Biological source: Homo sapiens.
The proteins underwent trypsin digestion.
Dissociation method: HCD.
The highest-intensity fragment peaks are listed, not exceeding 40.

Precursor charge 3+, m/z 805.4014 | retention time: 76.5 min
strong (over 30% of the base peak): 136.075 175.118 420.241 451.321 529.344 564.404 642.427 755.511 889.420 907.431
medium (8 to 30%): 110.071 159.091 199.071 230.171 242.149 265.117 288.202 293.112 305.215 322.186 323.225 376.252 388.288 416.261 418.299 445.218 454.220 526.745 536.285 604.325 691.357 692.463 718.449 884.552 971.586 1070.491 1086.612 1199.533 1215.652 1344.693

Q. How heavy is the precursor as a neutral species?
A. The expression (m/z − 1.00728) × 3 evaluates to 2413.182 Da.

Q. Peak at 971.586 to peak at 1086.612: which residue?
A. The gap amounts to 115.026; the matching residue is aspartate (D) at residue mass 115.027.

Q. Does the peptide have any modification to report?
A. Yes, modified as follows: a TMTpro tag on the N-terminus.

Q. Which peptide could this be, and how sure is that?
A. (+304.21)-DPSSDTYEEDSELLLQIR, probability 99%

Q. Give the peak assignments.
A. 175.12 [y1], 288.20 [y2], 416.26 [y3], 529.34 [y4], 642.43 [y5], 755.51 [y6], 884.55 [y7], 971.59 [y8], 1086.61 [y9], 1215.65 [y10], 1344.69 [y11], 420.24 [b1], 604.33 [b3], 691.36 [b4], 907.43 [b6], 1070.49 [b7], 1199.53 [b8], 889.42 [b6-H2O], 242.15 [int(LQ)], 265.12 [int(TY)], 293.11 [int(YE)], 136.08 [imm(Y)], 305.22 [cleaved tag]

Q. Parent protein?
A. SUMO-activating enzyme subunit 1 (SAE1, Q9UBE0), residues 256 to 273.

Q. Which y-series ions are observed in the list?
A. y1, y2, y3, y4, y5, y6, y7, y8, y9, y10 and y11.

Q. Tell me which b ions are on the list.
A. b1, b3, b4, b6, b7 and b8.